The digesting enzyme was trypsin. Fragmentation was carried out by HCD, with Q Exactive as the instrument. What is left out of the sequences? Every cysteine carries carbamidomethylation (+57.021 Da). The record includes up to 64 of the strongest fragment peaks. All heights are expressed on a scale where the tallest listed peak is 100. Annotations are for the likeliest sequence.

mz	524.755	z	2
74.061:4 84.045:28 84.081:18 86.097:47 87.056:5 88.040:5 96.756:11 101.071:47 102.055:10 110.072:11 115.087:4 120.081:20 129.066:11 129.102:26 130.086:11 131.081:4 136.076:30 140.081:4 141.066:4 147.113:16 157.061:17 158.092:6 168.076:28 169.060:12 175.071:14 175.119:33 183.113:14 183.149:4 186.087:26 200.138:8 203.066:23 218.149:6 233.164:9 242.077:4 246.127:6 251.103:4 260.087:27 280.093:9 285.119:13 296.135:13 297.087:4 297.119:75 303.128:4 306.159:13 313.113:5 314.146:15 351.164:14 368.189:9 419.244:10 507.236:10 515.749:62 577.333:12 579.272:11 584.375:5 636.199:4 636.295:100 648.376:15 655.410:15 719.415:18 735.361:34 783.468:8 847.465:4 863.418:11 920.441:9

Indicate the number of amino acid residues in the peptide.
It contains 9 residues.

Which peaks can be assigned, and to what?
- y1, 175.119
- y2, 306.159
- y3, 419.244
- y4, 579.272
- y5, 636.295
- y6, 735.361
- y6++, 368.189
- y7, 863.418
- y8, 920.441
- b2, 186.087
- b3, 314.146
- b2-H2O, 168.076
- b2-NH3, 169.060
- b3-H2O, 296.135
- b3-NH3, 297.119
- a1, 101.071
- a2, 158.092
- p-H2O++, 515.749
- imm. Q-NH3, 84.045
- imm. L/I, 86.097

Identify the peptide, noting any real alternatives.
  QGQVGCLMR	confident
Probably co-isolated: SDGAAAVM(ox)LAK/2 at m/z 525.27, with y1 147.113, b2 203.066, y2 218.149, b3 260.087, y5 577.333, y6 648.376, y7 719.415, y9 847.465